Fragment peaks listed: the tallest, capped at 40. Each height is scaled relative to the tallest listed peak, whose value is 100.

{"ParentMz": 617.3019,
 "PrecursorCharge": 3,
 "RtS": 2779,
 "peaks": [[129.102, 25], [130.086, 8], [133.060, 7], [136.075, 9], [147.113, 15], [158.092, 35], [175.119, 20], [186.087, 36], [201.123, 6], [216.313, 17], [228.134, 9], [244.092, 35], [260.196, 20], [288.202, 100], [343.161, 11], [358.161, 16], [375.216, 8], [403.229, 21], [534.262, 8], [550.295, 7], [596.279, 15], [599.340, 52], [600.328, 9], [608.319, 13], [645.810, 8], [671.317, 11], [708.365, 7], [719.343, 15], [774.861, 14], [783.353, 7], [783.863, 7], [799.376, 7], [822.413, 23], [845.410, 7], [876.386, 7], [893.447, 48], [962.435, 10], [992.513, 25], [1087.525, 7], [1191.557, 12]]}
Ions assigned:
- b2, 186.087
- a2, 158.092
- y1, 175.119
- y10++, 596.279
- y12++, 719.343
- y13-NH3++, 774.861
- y10, 1191.557
- y6, 671.317
- y8, 962.435
- immonium Y, 136.075
- y5, 534.262
- y11++, 645.810
- y7, 799.376
Peptide: (+57.02)-GAVQFVTQYQHSSGQR
ID confidence: 70%
Alternative assignments: none of these - 30%
Measured neutral mass: 1848.884 Da

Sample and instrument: The specimen is from Mus musculus. Proteolytic enzyme: trypsin. Peptides were fragmented with HCD.